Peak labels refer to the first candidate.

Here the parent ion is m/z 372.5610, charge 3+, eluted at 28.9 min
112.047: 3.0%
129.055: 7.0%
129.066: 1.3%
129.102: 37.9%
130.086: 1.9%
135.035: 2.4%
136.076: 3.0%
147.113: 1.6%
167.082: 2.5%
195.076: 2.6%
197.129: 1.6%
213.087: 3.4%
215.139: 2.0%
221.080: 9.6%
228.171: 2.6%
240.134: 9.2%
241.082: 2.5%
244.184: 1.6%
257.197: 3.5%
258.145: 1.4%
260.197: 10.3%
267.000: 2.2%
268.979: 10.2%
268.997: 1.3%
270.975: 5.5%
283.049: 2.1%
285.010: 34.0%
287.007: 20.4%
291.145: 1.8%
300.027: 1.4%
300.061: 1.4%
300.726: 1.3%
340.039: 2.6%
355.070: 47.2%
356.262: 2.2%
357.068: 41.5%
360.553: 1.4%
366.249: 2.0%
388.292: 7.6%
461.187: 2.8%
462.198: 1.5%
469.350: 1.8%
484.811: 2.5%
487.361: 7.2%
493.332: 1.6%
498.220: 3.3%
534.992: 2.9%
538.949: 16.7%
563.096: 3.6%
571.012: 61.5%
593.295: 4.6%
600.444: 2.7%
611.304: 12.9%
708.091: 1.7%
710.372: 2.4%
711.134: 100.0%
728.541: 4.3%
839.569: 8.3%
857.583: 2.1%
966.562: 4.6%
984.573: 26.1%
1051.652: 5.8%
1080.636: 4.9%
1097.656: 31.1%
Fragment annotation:
mz,ion
260.197,y2
388.292,y3
487.361,y4
244.184,y4++
600.444,y5
300.726,y5++
728.541,y6
857.583,y7
984.573,b8
469.350,y4-H2O
356.262,y6-NH3++
839.569,y7-H2O
484.811,y8-H2O++
241.082,b2-H2O
498.220,b4-H2O
611.304,b5-H2O
710.372,b6-H2O
966.562,b8-H2O
Putative IDs:
* EEEKIVKKL - 0.99
Mods: none | Molecular formula: C50H90N12O16 | Precursor error: +1.2 ppm | Explained intensity: 17% | Bond coverage: 7 of 8 | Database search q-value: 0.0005 | Precursor neutral mass: 1114.661 Da | Order not shown by the fragments: none

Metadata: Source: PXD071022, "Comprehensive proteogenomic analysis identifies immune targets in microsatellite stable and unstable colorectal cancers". Sample organism: Homo sapiens. Sample conditions: material: primary tumor tissue (large intestine); clinical group: colorectal adenocarcinoma; extract: HLA class I peptides (W6/32 immunoprecipitation). A protease was not used on the sample before the peptides were measured. What were the spectra measured on? Orbitrap Ascend.